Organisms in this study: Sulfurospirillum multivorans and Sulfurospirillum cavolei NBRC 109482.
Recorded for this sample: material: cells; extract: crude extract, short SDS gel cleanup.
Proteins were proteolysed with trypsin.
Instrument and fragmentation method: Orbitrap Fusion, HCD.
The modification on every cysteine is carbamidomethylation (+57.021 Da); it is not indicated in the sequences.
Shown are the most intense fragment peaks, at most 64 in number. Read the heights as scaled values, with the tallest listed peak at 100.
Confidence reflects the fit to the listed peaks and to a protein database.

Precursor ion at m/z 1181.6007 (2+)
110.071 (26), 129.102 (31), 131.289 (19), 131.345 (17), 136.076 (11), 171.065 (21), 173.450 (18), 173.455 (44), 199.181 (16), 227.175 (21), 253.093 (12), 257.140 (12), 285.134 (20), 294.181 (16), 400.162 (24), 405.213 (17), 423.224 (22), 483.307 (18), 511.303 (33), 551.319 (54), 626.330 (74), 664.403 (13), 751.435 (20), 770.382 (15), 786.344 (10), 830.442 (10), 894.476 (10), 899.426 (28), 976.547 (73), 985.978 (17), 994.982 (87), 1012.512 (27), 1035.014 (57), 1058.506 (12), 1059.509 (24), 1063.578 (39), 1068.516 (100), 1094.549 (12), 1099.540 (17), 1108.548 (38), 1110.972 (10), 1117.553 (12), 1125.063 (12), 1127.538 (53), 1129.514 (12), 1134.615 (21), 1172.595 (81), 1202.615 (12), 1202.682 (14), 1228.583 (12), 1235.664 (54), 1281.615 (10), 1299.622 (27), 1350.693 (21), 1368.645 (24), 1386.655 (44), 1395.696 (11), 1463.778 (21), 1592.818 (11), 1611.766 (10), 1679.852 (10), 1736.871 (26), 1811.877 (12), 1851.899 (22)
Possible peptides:
1. IIFHDGSELDTASPQSIKEFK - firm, 99%
Modifications: none
Elemental formula: C106H164N26O35
Mass error: +0.7 ppm
Backbone bonds with an ion: 19 of 20
Protein: D-lactate dehydrogenase (cytochrome) (SMUL_0787, A0AA86DYV9)
Measured neutral mass: 2361.187 Da
Residues whose order the peaks leave open: P14-Q15
Matched peaks:
immonium H 110.07
y1-18 129.10
a2 199.18
b2 227.18
int. HD 253.09
int. FH-28 257.14
int. FH 285.13
y2 294.18
int. FHD 400.16
y3-18 405.21
y3 423.22
a4 483.31
b4 511.30
y4 551.32
b5 626.33
y5 664.40
y6 751.44
b7 770.38
b8 899.43
y8 976.55
y18-18^2 985.98
y18^2 994.98
b9 1012.51
b19^2 1035.01
y19-18^2 1059.51
y9 1063.58
y19^2 1068.52
b20-18^2 1099.54
b20^2 1108.55
y20^2 1125.06
b10 1127.54
y10 1134.62
prec-18^2 1172.60
b11 1228.58
y11 1235.66
b12-18 1281.62
b12 1299.62
y12 1350.69
b13-18 1368.65
b13 1386.66
y13 1463.78
y14 1592.82
b15 1611.77
y15 1679.85
y16 1736.87
b17 1811.88
y17 1851.90